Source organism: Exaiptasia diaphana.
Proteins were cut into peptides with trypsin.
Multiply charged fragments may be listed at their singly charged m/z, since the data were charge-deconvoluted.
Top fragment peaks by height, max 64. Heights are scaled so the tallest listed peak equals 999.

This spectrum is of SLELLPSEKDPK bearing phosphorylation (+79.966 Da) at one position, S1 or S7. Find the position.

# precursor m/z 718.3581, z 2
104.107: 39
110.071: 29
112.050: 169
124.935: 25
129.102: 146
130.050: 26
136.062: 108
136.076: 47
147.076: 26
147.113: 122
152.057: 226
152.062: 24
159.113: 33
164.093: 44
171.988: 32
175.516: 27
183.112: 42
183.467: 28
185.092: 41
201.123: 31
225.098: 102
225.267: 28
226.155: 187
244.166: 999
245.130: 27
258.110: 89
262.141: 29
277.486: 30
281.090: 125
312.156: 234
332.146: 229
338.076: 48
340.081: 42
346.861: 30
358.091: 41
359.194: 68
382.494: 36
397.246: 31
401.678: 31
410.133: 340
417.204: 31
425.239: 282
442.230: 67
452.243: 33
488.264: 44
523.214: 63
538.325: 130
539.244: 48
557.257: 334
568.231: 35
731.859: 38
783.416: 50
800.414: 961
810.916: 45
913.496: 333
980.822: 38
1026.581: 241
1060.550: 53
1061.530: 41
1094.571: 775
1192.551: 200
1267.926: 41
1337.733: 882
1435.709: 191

Agreement with b(3) at 410.133, y(7) at 800.414 and y(8) at 913.496 is found for S1 but not for S7. The modification is assigned to S1: S[+79.9663]LELLPSEKDPK.

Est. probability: 99%
Assigned peaks: 129.10 y(1)-H2O, 147.11 y(1), 183.11 b(2)-H3PO4, 185.09 int PS, 226.16 y(2)-H2O, 244.17 y(2), 281.09 b(2), 312.16 b(3)-H3PO4, 359.19 y(3), 410.13 b(3), 425.24 b(4)-H3PO4, 442.23 int PSEK, 523.21 b(4), 538.33 b(5)-H3PO4, 557.26 int PSEKD, 800.41 y(7), 913.50 y(8), 1026.58 y(9), 1094.57 b(10)-H3PO4, 1192.55 b(10), 1435.71 precursor